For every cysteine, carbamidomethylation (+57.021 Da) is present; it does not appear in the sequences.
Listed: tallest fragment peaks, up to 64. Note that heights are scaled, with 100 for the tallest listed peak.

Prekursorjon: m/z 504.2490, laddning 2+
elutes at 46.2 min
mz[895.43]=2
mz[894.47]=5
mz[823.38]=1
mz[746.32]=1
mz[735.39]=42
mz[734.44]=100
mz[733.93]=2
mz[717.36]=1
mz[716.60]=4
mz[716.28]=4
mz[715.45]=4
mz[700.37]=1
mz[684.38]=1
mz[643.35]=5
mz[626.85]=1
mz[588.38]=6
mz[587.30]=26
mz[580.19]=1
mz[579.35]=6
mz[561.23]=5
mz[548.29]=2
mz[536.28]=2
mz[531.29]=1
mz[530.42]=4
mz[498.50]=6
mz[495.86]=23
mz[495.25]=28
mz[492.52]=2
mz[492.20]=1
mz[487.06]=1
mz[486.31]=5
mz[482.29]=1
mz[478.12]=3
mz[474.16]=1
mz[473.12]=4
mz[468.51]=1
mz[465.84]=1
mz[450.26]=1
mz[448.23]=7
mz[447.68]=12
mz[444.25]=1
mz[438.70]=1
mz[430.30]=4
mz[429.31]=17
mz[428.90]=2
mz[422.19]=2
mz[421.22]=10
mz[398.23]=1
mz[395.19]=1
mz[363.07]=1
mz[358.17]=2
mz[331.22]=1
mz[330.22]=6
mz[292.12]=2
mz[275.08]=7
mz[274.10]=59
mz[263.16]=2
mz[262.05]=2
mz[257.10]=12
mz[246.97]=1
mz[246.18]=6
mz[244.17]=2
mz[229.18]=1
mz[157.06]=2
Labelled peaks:
  246.18 a2
  274.10 b2
  421.22 b3
  422.19 b3 isotope
  429.31 y4
  430.30 y4 isotope
  447.68 y8++
  478.12 b4
  495.25 p-H2O++
  530.42 y5
  531.29 y5 isotope
  561.23 b5-H2O
  579.35 b5
  580.19 b5 isotope
  587.30 y6
  588.38 y6 isotope
  715.45 b7-H2O
  734.44 y7
  735.39 y7 isotope
  894.47 y8
  895.43 y8 isotope
First choice: ICFGTPGQK 99%
Mods: only the fixed ones; Molecular formula: C44H70N12O13S; Calculated mass: 1006.4906 Da; Intensity explained: 72%; Measured neutral mass: 1006.483 Da; Order taken from the database: P6-K9

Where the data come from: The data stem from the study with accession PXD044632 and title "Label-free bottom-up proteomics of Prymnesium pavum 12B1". Sample: Prymnesium parvum. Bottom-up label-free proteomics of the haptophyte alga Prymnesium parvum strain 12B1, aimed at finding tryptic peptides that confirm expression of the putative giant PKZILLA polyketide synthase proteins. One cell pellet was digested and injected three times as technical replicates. The sample: strain: 12B1; material: lyophilized cell pellet; extract: tryptic peptides (urea/SDS lysate). The protein sample was treated with trypsin for digestion. The measurements used Orbitrap Fusion as the mass spectrometer and CID for fragmentation. MS2 resolution: low (0.5 m/z tolerance).